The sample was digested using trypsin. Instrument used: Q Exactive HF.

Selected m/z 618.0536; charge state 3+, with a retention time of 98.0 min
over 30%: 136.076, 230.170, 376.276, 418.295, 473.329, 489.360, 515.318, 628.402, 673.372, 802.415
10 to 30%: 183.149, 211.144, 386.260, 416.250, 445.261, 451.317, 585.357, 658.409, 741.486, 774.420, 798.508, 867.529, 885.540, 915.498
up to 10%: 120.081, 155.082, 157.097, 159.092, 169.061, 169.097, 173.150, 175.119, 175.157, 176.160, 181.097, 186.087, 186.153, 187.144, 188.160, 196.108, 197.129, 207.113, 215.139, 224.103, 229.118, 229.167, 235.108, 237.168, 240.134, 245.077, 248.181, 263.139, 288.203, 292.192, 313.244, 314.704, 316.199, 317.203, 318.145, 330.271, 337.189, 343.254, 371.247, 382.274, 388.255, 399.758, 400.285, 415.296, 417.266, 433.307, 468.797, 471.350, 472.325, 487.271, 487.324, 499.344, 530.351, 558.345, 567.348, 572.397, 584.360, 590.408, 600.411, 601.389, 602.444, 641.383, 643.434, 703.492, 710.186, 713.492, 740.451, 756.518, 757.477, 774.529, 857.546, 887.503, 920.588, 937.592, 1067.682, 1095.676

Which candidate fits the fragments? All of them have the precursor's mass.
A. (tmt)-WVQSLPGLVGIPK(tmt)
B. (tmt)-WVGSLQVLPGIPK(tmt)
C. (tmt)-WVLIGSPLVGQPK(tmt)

Candidate C, (tmt)-WVLIGSPLVGQPK(tmt).

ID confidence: very high
Explained peaks:
- y1 +K(tmt), 376.276
- y2 +P, 473.329
- y2++, 237.168
- y3 +Q, 601.389
- y4 +G, 658.409
- y5 +V, 757.477
- b1 +(tmt)-W, 416.250
- b2 +V, 515.318
- b3 +L, 628.402
- b4 +I, 741.486
- b5 +G, 798.508
- b6 +S, 885.540
- b8 +PL, 1095.676
- y3-NH3, 584.360
- y4-NH3, 641.383
- y5-NH3, 740.451
- b6-H2O, 867.529
- a1, 388.255
- a2, 487.324
- a3, 600.411
- a4, 713.492
- a6, 857.546
- a8, 1067.682
- immonium W, 159.092
- tag ion, 230.170